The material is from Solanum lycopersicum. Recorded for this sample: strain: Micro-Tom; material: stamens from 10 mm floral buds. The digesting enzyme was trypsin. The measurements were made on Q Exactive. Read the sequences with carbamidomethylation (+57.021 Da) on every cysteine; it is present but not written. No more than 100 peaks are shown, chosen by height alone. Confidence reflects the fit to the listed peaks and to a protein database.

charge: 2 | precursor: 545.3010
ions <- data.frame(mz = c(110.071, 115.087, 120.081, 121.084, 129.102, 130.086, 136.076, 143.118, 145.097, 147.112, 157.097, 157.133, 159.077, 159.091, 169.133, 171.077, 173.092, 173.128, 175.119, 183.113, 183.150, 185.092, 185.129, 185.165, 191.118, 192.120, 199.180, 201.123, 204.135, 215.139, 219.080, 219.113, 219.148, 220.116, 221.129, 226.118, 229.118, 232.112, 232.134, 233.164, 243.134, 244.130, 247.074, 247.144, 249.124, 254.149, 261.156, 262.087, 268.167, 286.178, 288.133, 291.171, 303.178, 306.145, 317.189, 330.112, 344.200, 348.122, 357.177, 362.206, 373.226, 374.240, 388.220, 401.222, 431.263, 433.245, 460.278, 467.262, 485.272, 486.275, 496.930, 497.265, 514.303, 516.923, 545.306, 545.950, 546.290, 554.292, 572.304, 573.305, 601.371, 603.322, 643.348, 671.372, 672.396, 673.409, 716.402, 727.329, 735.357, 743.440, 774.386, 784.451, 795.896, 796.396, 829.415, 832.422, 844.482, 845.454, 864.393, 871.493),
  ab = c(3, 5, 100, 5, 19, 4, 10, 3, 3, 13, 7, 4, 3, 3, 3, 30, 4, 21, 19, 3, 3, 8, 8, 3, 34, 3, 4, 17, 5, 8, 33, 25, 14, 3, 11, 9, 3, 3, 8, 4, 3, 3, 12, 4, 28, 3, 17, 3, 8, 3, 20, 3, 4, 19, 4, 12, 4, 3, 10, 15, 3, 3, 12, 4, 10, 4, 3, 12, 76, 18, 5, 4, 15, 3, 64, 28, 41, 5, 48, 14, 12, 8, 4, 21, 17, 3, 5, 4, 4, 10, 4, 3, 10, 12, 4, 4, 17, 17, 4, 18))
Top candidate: FASLVSPPSGK
Probability correct: 0.99
Precursor mass error: +0.8 ppm
Backbone bonds with an ion: 9 of 10
Protein: DUF1682 domain-containing protein (LOC101245000, A0A3Q7EPY9)
Position in protein: 318-328
Species: Solanum lycopersicum
Measured neutral mass: 1088.587 Da
Peaks accounted for:
* 147.11 = y1
* 204.14 = y2
* 291.17 = y3
* 388.22 = y4
* 485.27 = y5
* 572.30 = y6
* 671.37 = y7
* 784.45 = y8
* 871.49 = y9
* 219.11 = b2
* 306.15 = b3
* 129.10 = y1-18
* 130.09 = y1-17
* 467.26 = y5-18
* 554.29 = y6-18
* 288.13 = b3-18
* 401.22 = b4-18
* 191.12 = a2
* 157.10 = SP-28 internal
* 159.08 = AS internal
* 173.13 = SL-28 internal
* 183.11 = SL-18 internal
* 185.09 = SP internal
* 201.12 = SL internal
* 120.08 = imm(F)
* 121.08 = imm(F) 13C
* 192.12 = a2 13C
* 220.12 = b2 13C
* 486.28 = y5 13C
* 573.31 = y6 13C